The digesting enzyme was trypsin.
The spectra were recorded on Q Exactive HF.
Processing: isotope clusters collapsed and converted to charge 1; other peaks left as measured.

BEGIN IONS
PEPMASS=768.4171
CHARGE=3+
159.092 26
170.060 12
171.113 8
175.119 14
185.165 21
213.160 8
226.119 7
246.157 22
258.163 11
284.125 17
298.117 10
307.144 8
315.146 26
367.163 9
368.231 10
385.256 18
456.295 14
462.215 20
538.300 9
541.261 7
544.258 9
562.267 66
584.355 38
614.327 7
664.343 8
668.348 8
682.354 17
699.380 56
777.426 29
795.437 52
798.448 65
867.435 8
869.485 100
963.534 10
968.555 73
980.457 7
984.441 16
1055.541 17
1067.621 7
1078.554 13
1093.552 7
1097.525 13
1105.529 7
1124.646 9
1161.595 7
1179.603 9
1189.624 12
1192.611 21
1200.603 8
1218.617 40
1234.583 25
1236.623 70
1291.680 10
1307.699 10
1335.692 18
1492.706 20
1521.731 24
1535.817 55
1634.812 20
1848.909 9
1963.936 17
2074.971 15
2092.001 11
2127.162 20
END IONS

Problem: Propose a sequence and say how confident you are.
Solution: SSLLHGSIPADTGVVAVDQAPIR
Confidence: very strong

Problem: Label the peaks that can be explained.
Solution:
869.485,y8
968.555,y9
1236.623,b13
798.448,y7
699.380,y6
795.437,b8
1218.617,b13-18
584.355,y5
777.426,b8-18
385.256,y3
1335.692,b14
284.125,internal PAD
682.354,b7
175.119,y1
456.295,y4
1078.554,b11
963.534,b10
1307.699,a14
368.231,y3-17
538.300,b5
1179.603,b12
1124.646,y11
664.343,b7-18
171.113,internal VA
668.348,b14^2
1161.595,b12-18
541.261,internal PADTGV
1067.621,y10

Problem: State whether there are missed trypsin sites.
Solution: None present.

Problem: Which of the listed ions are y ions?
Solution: y1, y3, y4, y5, y6, y7, y8, y9, y10 and y11.

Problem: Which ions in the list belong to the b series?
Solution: b5, b7, b8, b10, b11, b12, b13 and b14.

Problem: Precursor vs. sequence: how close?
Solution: The theoretical value, m/z 768.4166, yields a relative error of +0.6 ppm.